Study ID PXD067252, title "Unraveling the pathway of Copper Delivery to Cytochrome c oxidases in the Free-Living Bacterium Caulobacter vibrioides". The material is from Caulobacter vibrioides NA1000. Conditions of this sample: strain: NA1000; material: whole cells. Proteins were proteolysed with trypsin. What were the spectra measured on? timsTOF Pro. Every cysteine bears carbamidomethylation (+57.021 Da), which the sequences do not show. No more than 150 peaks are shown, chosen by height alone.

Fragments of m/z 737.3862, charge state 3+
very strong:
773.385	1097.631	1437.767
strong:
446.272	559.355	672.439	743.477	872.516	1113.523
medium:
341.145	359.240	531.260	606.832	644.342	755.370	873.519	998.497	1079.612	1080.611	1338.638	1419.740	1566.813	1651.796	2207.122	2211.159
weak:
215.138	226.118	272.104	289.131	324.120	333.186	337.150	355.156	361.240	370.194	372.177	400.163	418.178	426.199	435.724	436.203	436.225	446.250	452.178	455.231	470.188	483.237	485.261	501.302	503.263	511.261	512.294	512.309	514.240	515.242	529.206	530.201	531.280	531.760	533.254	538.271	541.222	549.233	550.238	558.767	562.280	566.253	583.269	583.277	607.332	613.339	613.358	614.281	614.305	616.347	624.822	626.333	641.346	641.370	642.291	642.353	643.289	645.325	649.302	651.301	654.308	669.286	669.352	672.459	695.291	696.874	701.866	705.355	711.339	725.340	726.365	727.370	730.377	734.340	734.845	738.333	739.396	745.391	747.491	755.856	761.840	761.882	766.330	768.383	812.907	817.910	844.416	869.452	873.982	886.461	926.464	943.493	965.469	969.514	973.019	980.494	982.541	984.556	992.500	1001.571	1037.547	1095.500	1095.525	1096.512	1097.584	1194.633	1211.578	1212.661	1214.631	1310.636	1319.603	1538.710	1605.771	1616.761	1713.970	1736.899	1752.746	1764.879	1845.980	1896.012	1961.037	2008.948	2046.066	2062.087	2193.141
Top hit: CKELLEPQDPQEALLSALR, probability 0.99
PTMs: only the fixed ones | Chemical formula: C95H160N26O32S | Monoisotopic mass: 2209.1413 Da | Precursor mass error: -2.0 ppm | Intensity explained: 76% | Cleavages seen: 14 of 18 | From protein: Uncharacterized protein (CCNA_00478, A0A0H3C6Y3) | Location: 40-58 | Species: Caulobacter vibrioides | Neutral mass: 2209.137 Da | Order not shown by the fragments: C1-K2, P10-Q11, A17-R19
Ions assigned:
| m/z | ion |
|---|---|
| 1097.631 | y10 |
| 773.385 | b6 |
| 1437.767 | y13 |
| 1113.523 | b9 |
| 559.355 | y5 |
| 672.439 | y6 |
| 743.477 | y7 |
| 446.272 | y4 |
| 872.516 | y8 |
| 644.342 | b5 |
| 341.145 | internal PQD |
| 1079.612 | y10-H2O |
| 873.519 | y8 13C |
| 1080.611 | y10-H2O 13C |
| 755.370 | b6-H2O |
| 998.497 | b8 |
| 531.260 | b4 |
| 1338.638 | b11 |
| 606.832 | y11 2+ |
| 1566.813 | y14 |
| 1651.796 | b14 |
| 359.240 | y3 |
| 607.332 | y11 2+ 13C |
| 745.391 | a6 |
| 566.253 | internal PQDPQ |
| 485.261 | internal ELLE |
| 1538.710 | b13 |
| 734.845 | b12 2+ 13C |
| 1212.661 | y11 |
| 470.188 | internal EPQD |
| 1764.879 | b15 |
| 272.104 | b2-NH3 |
| 426.199 | internal PQEA |
| 418.178 | b3 |
| 734.340 | b12 2+ |
| 1310.636 | a11 |
| 616.347 | a5 |
| 626.333 | b5-H2O |
| 226.118 | internal PQ |
| 435.724 | b7 2+ |
| 980.494 | b8-H2O |
| 289.131 | b2 |
| 641.346 | y17 3+ |
| 436.225 | b7 2+ 13C |
| 400.163 | b3-H2O |
| 503.263 | a4 |
| 725.340 | b12-H2O 2+ |
| 926.464 | b16 2+ |